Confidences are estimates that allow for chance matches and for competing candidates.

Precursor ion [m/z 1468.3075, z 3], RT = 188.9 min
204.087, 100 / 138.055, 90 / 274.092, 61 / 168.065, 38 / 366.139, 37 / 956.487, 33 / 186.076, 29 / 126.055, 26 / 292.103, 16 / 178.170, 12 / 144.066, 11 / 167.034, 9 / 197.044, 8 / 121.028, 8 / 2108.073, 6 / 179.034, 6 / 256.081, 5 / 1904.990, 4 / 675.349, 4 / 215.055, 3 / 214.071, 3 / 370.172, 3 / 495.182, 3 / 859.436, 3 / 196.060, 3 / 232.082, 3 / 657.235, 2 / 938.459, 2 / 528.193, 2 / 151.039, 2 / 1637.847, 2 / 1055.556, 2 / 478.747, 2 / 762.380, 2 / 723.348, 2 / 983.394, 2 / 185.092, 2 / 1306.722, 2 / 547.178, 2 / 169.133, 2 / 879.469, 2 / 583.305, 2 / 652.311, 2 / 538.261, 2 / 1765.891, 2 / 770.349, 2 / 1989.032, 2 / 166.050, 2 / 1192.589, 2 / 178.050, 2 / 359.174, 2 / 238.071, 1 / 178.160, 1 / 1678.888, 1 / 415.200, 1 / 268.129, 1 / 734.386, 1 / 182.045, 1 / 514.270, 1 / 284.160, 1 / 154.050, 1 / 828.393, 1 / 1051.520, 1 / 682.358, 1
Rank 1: no confident match

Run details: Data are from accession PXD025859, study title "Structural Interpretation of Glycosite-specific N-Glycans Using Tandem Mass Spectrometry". The study develops StrucGP, an algorithm for interpreting site-specific N-glycan structures on intact glycopeptides from tandem mass spectra. Intact glycopeptides from mouse brain, Drosophila cells and a mixture of four standard glycoproteins were analysed, using different combinations of desalting and enrichment columns and exoglycosidase digestions (sialidase, fucosidase, hexosaminidase, galactosidase) to validate the structure assignments. The protease used was trypsin. Measured on Orbitrap Fusion Lumos (HCD).